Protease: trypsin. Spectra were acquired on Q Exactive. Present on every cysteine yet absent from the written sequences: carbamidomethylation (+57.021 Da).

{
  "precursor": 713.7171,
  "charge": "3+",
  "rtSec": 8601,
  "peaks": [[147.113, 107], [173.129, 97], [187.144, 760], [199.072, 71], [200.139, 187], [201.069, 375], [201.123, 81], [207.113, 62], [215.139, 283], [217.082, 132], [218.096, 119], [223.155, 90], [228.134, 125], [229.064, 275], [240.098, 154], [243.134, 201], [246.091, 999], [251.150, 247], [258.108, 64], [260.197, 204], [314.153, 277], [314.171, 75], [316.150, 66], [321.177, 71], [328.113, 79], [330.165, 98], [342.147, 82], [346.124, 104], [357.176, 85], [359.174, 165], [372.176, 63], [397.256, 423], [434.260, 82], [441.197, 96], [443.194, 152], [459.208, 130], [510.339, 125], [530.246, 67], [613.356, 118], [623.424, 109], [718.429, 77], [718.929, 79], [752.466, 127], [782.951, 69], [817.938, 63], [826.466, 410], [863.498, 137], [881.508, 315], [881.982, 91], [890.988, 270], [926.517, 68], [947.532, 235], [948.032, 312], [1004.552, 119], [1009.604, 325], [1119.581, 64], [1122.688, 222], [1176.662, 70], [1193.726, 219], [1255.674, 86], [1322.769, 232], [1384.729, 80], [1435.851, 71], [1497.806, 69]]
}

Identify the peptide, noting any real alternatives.
MNLESEIEALKEELIHLK
P(correct): 99%
Other contenders: none

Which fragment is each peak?
147.113 [y(1)] | 199.072 [internal ES-H2O] | 200.139 [internal NL-CO] | 215.139 [internal LE-CO] | 217.082 [internal ES] | 218.096 [a(2)] | 223.155 [internal IH-CO] | 228.134 [internal NL] | 229.064 [b(2)-NH3] | 243.134 [internal LE] | 246.091 [b(2)] | 251.150 [internal IH] | 260.197 [y(2)] | 314.171 [internal IEA] | 328.113 [internal ESE-H2O] | 330.165 [internal LES] | 342.147 [b(3)-NH3] | 346.124 [internal ESE] | 357.176 [internal NLE] | 359.174 [b(3)] | 372.176 [internal EIE] | 397.256 [y(3)] | 459.208 [internal LESE] | 510.339 [y(4)] | 623.424 [y(5)] | 718.429 [y(12)^2] | 718.929 [y(12)^2+i] | 752.466 [y(6)] | 782.951 [y(13)^2] | 826.466 [y(14)^2] | 863.498 [y(7)-H2O] | 881.508 [y(7)] | 881.982 [y(15)-H2O^2] | 890.988 [y(15)^2] | 947.532 [y(16)^2] | 948.032 [y(16)^2+i] | 1004.552 [y(17)^2] | 1009.604 [y(8)] | 1122.688 [y(9)] | 1193.726 [y(10)] | 1322.769 [y(11)] | 1435.851 [y(12)]

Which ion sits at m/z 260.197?
Peak m/z 260.197 -> y(2): the last 2 residues (LK), charge 1+.

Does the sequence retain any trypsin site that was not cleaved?
1: after K11.